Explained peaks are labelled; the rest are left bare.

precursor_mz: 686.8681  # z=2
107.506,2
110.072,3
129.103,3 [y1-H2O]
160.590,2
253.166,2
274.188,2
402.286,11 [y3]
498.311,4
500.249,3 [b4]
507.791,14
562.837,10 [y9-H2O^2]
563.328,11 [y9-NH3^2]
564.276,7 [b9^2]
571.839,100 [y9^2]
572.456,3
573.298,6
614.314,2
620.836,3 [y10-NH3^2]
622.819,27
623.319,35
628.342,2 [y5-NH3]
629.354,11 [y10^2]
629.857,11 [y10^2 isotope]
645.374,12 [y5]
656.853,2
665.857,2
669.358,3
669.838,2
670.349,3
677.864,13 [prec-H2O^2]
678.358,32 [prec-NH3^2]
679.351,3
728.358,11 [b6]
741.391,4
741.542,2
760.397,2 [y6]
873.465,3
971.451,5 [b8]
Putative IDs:
* DDIRIDQDRVK, 99%
Molecular formula: C56H97N19O21; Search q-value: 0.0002; Neutral mass: 1371.722 Da

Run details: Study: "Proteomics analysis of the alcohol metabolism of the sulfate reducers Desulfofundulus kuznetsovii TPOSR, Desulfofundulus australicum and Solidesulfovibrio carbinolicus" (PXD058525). Experimental condition: material: cells; genotype: wild type; treatment: electron donor: ethanol; dose: 20 mM; medium: sulfate basal medium with cobalt and vitamin B12; time: mid-exponential phase. Digestion: trypsin. Fragmentation by HCD; spectra measured on Orbitrap Exploris 480.